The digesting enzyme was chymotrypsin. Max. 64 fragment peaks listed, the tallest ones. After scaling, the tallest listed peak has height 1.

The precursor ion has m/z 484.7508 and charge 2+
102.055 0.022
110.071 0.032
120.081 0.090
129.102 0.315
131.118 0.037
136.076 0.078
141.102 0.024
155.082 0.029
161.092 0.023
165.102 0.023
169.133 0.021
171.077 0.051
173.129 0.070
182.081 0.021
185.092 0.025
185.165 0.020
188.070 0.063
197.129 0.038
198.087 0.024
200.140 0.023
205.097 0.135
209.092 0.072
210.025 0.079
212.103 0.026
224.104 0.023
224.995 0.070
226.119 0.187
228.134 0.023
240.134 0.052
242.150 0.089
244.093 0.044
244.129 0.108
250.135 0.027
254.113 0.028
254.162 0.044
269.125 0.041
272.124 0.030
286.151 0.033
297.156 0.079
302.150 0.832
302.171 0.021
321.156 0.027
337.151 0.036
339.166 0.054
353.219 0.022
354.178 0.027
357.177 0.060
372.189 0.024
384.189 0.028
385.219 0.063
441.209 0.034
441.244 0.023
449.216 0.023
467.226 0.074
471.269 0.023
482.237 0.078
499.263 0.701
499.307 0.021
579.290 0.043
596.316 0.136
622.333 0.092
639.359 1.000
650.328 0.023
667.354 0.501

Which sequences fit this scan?
REVNPAPW 99%

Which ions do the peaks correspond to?
639.359 → a6
302.150 → y2
499.263 → b4
667.354 → b6
596.316 → b5
205.097 → y1
482.237 → b4-NH3
385.219 → b3
579.290 → b5-NH3
269.125 → b2-NH3
286.151 → b2
250.135 → b4(2+)
212.103 → int NP
650.328 → b6-NH3
471.269 → a4
102.055 → imm. E